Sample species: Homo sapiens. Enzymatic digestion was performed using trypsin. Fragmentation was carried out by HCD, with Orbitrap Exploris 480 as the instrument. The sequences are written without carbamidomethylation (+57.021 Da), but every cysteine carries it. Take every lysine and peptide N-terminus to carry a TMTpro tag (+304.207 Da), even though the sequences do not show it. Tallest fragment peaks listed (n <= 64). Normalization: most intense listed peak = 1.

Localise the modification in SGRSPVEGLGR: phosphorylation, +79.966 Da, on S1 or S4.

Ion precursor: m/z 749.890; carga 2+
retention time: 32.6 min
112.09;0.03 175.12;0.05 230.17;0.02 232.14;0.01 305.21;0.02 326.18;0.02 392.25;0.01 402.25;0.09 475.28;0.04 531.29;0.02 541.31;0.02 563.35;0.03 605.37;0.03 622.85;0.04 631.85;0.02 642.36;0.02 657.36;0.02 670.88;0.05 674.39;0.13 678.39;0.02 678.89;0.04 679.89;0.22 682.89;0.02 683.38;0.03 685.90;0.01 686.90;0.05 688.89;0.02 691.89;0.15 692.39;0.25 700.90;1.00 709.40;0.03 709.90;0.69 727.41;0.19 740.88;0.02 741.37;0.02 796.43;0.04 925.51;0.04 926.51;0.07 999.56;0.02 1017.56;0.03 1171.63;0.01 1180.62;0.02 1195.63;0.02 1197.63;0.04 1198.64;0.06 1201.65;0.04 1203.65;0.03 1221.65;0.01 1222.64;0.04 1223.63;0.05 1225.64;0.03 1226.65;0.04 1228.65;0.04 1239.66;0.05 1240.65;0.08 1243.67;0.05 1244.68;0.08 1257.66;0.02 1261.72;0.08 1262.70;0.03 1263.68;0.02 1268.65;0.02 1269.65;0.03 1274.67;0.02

Checked against b1 at 392.25 and b3 at 605.37: S4 fits, no fit for S1. The modification is on S4: SGRS(ph)PVEGLGR.

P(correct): 99%
Explained peaks: parent-H3PO4²⁺ 700.90 | y7 727.41 | b4-H3PO4 674.39 | y4 402.25 | y1 175.12 | y8-H3PO4 796.43 | imm(R-NH3) 112.09 | y7-H2O 709.40 | b3 605.37 | b7-H3PO4 999.56 | parent-H2O²⁺ 740.88 | y5 531.29 | intact tag 305.21 | y2 232.14 | b1 392.25